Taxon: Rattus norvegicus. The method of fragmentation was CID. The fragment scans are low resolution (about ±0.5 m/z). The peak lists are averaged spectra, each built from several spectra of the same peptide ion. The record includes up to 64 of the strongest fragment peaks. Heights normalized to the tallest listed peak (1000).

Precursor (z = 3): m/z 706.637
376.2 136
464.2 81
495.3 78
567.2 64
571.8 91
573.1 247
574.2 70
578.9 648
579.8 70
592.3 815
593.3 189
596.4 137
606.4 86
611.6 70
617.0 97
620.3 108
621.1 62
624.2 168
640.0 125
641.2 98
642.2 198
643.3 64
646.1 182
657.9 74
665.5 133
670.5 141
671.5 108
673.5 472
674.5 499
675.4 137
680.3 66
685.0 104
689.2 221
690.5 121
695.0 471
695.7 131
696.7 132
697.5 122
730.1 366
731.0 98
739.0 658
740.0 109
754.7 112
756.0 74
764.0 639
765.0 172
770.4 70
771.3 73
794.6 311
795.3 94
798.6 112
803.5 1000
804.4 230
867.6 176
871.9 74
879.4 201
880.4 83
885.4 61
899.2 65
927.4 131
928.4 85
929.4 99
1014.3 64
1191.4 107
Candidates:
- Q[-17.0265]ASDKEERPSQGDDSENSR	near certain
PTMs: cyclisation to pyroglutamate on Q1
Chemical formula: C81H128N28O39
Theoretical neutral mass: 2116.8893 Da
Source protein: Afadin (Afdn, O35889)
Species: Rattus norvegicus
Ion assignments:
376.2  y3
592.3  y5
879.4  y8
1191.4  y11
596.4  y11++
674.5  y12++
739.0  y13++
803.5  y14++
867.6  y15++
578.9  y15+++
646.1  y17+++
642.2  b6
771.3  b7
927.4  b8
464.2  b8++
620.3  b11++
764.0  b14++
871.9  b16++
689.2  y6-H2O
624.2  b6-H2O
593.3  y5 13C
643.3  b6 13C
880.4  y8 13C
928.4  b8 13C